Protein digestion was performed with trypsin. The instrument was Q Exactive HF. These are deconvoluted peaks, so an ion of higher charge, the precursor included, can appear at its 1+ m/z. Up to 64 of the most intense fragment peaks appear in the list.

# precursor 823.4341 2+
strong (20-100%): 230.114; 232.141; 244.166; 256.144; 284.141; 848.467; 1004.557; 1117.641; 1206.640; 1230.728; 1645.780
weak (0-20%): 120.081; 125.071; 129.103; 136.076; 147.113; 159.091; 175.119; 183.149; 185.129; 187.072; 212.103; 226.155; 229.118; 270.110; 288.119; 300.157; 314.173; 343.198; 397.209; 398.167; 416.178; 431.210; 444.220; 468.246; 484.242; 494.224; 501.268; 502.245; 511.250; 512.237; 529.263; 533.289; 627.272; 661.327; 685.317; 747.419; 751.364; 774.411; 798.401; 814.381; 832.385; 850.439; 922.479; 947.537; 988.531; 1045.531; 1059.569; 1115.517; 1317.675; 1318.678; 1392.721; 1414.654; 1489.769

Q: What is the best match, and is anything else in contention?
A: GVPWFASNTDLTIPK
Probability correct: 99%

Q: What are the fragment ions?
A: [(244.166, "y2"), (1206.640, "y11"), (1059.569, "y10"), (988.531, "y9"), (129.103, "a2"), (120.081, "imm F"), (1489.769, "y13"), (147.113, "y1"), (1392.721, "y12"), (226.155, "a3"), (159.091, "imm W")]

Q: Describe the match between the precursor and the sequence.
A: The computed m/z is 823.4329; the error is therefore +1.5 ppm.